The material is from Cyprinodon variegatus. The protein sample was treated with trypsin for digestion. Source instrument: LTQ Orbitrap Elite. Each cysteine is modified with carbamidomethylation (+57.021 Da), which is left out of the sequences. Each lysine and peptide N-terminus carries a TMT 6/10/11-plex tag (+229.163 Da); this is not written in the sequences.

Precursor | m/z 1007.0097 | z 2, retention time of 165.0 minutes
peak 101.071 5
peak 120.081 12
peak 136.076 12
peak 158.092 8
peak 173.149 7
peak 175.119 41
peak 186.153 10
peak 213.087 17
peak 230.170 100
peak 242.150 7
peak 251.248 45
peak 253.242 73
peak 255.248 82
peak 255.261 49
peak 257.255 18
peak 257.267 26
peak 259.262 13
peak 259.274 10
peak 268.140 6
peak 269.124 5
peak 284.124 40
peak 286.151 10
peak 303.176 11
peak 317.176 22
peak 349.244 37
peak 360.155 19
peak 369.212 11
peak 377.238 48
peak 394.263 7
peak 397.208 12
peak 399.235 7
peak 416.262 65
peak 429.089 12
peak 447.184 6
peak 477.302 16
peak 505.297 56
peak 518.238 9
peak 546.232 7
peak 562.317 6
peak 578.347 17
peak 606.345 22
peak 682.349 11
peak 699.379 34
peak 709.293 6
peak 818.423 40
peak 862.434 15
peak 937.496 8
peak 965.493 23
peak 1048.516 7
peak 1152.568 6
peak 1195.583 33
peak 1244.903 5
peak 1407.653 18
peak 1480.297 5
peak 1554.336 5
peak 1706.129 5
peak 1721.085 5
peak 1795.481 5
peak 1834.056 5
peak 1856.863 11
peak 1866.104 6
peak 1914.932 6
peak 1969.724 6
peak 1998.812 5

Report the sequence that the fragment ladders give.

Precursor: m/z 1007.0097; charge: 2+; neutral mass: 2012.005 Da.

y series, read from the C-terminus, beginning at water plus a proton (19.018):
y1 175.119: +156.101 = R
y2 303.176: +128.057 = Q
y3 416.262: +113.086 = L/I
y? 699.379: +283.117 = possibly P + W (order not shown)
y? 862.434: +163.055 = Y
y? 1048.516: +186.082 = W
y? 1195.583: +147.067 = F
From the final y ion to the full peptide (MH+): 817.43 = a gap, left open

b-ion ladder, read starting at the N-terminus, from a single proton (1.007):
b1 377.238: +376.231 = F with the terminal +229.16
b2 505.297: +128.059 = Q
b3 606.345: +101.048 = T
b5 818.423: +212.078 = possibly D + P (order not shown)
b6 965.493: +147.070 = F

These singly charged ions give only part of the sequence: FQT{212.078}FWY{283.117}LQR. Any L could be I.

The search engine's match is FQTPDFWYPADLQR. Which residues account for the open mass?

- PD: calculated 212.080, observed 212.078
- PAD: calculated 283.117, observed 283.117
Whole peptide: calculated 2012.000 Da, measured 2012.005.

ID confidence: 99%
Peaks accounted for: Q immonium 101.071; F immonium 120.081; Y immonium 136.076; y1-NH3 158.092; y1 175.119; int. PD 213.087; tag ion 230.170; int. LQ 242.150; int. PAD 284.124; y2-NH3 286.151; y2 303.176; a1 349.244; int. PDF 360.155; b1 377.238; int. PADL 397.208; y3-NH3 399.235; y3 416.262; int. YPAD 447.184; a2 477.302; b2 505.297; int. WYPA 518.238; int. PDFW 546.232; a3 578.347; b3 606.345; y6-NH3 682.349; y6 699.379; int. PDFWY 709.293; b5 818.423; y7 862.434; a6 937.496; b6 965.493; y8 1048.516; y9 1195.583